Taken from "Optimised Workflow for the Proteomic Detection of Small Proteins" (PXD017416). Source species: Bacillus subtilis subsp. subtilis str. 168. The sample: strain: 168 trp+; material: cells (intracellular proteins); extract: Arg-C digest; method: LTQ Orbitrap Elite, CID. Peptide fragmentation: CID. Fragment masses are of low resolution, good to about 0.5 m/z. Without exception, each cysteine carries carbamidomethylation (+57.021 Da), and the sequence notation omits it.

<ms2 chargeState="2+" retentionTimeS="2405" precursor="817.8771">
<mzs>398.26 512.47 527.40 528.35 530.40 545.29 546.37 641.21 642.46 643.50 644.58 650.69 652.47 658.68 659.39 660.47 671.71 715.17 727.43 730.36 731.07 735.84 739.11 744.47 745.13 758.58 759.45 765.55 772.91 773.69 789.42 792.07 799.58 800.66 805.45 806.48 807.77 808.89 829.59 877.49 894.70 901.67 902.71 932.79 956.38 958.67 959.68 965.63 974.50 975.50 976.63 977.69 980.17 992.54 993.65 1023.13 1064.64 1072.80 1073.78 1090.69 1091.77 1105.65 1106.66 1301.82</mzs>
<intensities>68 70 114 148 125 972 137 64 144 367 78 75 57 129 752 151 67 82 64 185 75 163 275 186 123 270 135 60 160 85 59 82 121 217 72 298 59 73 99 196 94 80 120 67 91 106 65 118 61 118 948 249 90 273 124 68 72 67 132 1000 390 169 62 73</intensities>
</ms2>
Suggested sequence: SAGKSVLDAFNPNGEE
Certainty: 0.99
Elemental formula: C69H107N19O27; Precursor error: -11.5 ppm; Explained intensity: 72%; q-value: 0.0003; From protein: Anti-sigma-W factor RsiW (rsiW, Q45588); Residues: 193-208; Organism: Bacillus subtilis; Observed mass: 1633.740 Da
What each peak is:
y5	545.29
y6 +N	659.39
y7 +F	806.48
y8 +A	877.49
y9 +D	992.54
y10 +L	1105.65
y14^2	739.11
b6	530.40
b7 +L	643.50
b8 +D	758.58
b9 +A	829.59
b10 +F	976.63
b11 +N	1090.69
b13 +PN	1301.82
b15^2 +GE	744.47
y5-H2O	527.40
y5-NH3	528.35
y7-NH3	789.42
y9-H2O	974.50
y9-NH3	975.50
y15-H2O^2	765.55
b6-H2O	512.47
b10-H2O	958.67
b11-H2O	1072.80
y5 M+1	546.37
b7 M+1	644.58
y6 M+1	660.47
b8 M+1	759.45
b10 M+1	977.69
y9 M+1	993.65
b11 M+1	1091.77
y10 M+1	1106.66